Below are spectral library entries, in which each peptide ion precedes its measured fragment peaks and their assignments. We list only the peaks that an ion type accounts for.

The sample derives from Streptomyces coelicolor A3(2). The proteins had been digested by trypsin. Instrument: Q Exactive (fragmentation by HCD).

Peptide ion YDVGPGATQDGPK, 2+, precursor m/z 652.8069
> peak 136.075 100 (immonium Y)
> peak 129.101 96 (y1-H2O)
> peak 279.095 73 (b2)
> peak 927.442 54 (y10)
> peak 870.422 51 (y9)
> peak 301.185 48 (y3)
> peak 435.717 38 (y9++)
> peak 130.086 36 (y1-NH3)
> peak 155.081 32 (int. GP)
> peak 251.101 31 (a2)
> peak 773.371 30 (y8)
> peak 147.112 28 (y1)
> peak 101.071 27 (immonium Q)
> peak 127.086 15 (int. GP-CO)
> peak 645.318 15 (y6)
> peak 416.210 11 (y4)
> peak 129.065 10 (int. GA)
> peak 570.246 9 (int. PGATQD)
> peak 226.118 9 (int. PGA)
> peak 212.102 9 (int. GPG)
> peak 716.356 9 (y7)
Match confidence: firm, 99%